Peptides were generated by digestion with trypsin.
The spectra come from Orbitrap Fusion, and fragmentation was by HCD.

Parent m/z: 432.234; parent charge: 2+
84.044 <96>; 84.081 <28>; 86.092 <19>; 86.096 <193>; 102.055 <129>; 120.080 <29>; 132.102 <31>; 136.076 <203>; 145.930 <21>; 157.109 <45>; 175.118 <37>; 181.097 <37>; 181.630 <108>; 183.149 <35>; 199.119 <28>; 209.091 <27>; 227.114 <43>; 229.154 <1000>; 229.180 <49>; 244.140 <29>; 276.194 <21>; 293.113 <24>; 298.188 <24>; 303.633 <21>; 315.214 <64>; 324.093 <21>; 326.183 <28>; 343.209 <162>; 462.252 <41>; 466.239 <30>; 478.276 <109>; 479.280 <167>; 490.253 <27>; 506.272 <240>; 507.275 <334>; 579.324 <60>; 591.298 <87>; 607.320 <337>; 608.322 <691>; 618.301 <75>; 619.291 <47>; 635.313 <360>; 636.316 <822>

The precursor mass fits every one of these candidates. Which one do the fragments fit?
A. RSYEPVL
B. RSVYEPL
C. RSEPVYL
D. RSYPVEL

B, sequence RSVYEPL. A count of matched b and y ions gives 2 for A, 6 for B, 2 for C and 2 for D.

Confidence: strong
Interpreted peaks: 84.044 [E-H2O immonium], 86.096 [L/I immonium], 102.055 [E immonium], 132.102 [y1], 136.076 [Y immonium], 227.114 [b2-NH3], 229.154 [y2], 244.140 [b2], 315.214 [a3], 326.183 [b3-NH3], 343.209 [b3], 478.276 [a4], 506.272 [b4], 607.320 [a5], 635.313 [b5]